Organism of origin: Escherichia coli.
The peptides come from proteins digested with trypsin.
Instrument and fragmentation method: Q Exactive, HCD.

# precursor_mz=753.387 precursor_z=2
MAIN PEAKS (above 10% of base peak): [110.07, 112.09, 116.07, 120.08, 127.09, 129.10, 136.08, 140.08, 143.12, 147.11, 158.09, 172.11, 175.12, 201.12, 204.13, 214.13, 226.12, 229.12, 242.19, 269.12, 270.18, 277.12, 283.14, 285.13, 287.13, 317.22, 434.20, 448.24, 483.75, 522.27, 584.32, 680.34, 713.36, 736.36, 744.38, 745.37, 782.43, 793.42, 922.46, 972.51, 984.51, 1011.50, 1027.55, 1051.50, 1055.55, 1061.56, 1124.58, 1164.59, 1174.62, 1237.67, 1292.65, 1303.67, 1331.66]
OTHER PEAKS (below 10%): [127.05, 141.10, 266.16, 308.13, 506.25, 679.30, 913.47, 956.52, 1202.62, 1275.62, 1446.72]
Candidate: (cam)-RQIEEISAAFER
P(correct): 0.85
Runners-up: anything else 0.15
Modified residues: carbamidomethylation on the N-terminus | Calculated monoisotopic mass: 1504.7634 Da | Share of listed intensity explained: 51% | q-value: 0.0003 | Species: Escherichia coli
Assignments: 175.12 -> y1, 120.08 -> F immonium, 713.36 -> b5, 793.42 -> y7, 1164.59 -> y10, 1051.50 -> y9, 680.34 -> y6, 1055.55 -> b9, 922.46 -> y8, 448.24 -> b7-H2O++, 1292.65 -> y11, 1331.66 -> b11, 112.09 -> R-NH3 immonium, 434.20 -> y3-NH3, 584.32 -> b4, 1303.67 -> a11, 744.38 -> parent-H2O++, 483.75 -> b8-H2O++, 214.13 -> b1, 1027.55 -> a9, 287.13 -> y2-NH3, 984.51 -> b8, 158.09 -> y1-NH3, 1174.62 -> a10, 201.12 -> internal IS, 522.27 -> y4, 277.12 -> internal FE, 1202.62 -> b10, 913.47 -> b7, 1275.62 -> y11-NH3, 956.52 -> a8